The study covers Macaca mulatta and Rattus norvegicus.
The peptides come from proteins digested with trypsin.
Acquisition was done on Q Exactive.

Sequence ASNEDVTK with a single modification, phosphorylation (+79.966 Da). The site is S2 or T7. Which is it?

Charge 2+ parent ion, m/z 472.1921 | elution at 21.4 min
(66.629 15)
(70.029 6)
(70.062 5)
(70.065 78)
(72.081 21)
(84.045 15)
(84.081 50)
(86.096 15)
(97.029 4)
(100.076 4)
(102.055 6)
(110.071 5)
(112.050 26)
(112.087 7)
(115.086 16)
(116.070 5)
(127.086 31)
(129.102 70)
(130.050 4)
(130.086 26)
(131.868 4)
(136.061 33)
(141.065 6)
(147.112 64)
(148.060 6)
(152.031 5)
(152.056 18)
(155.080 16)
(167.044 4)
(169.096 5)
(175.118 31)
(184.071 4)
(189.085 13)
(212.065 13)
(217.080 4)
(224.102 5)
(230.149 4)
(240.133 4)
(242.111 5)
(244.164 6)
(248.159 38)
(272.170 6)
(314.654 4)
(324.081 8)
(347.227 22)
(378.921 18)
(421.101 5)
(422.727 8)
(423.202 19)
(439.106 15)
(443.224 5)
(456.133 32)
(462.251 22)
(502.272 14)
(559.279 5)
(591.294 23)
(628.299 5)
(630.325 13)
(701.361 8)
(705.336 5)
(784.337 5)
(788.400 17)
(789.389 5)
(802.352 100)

The modification lies on S2, hence AS[+79.9663]NEDVTK. Modification at S2 explains y2 at 248.159, y3 at 347.227 and y5 at 591.294; modification at T7 does not.

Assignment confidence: high, 99%
Fragment ions:
* 72.081 = imm. V
* 84.045 = imm. E-H2O
* 84.081 = imm. K-NH3
* 102.055 = imm. E
* 129.102 = y1-H2O
* 130.086 = y1-NH3
* 141.065 = b2-H3PO4
* 147.112 = y1
* 230.149 = y2-H2O
* 248.159 = y2
* 347.227 = y3
* 423.202 = precursor-H3PO4^2+
* 462.251 = y4
* 591.294 = y5
* 705.336 = y6